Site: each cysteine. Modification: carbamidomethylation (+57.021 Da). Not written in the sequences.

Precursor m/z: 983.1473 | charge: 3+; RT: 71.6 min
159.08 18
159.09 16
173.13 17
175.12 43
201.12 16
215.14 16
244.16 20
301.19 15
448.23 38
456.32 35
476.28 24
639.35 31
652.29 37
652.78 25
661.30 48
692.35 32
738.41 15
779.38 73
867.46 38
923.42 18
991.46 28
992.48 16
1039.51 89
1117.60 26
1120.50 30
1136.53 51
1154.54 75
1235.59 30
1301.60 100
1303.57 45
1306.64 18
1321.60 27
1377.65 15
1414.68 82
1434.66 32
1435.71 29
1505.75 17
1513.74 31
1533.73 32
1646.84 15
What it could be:
1. RGYAPFSPDENSLVLFDGDEVYSTIR (confidence 99%)
Elemental formula: C132H195N33O44 | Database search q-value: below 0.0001 | Taxon: Zalophus californianus
Peak assignments:
* 173.13 = internal-SL-CO
* 175.12 = y1
* 201.12 = internal-SL
* 215.14 = internal-TI
* 448.23 = b4
* 476.28 = y4
* 639.35 = y5
* 652.29 = b12-H2O++
* 652.78 = b12-NH3++
* 661.30 = b12++
* 692.35 = b6
* 738.41 = y6
* 779.38 = b7
* 867.46 = y7
* 991.46 = b9
* 1039.51 = y9
* 1120.50 = b10
* 1136.53 = y10-H2O
* 1154.54 = y10
* 1301.60 = y11
* 1303.57 = b12-H2O
* 1321.60 = b12
* 1414.68 = y12
* 1434.66 = b13
* 1513.74 = y13
* 1533.73 = b14

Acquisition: Organism(s): Zalophus californianus. Sample conditions: material: cerebrospinal fluid; setting: stranded animals in rehabilitation, collected post-mortem. Proteolysis was carried out with trypsin. Instrument of acquisition: Orbitrap Fusion Lumos.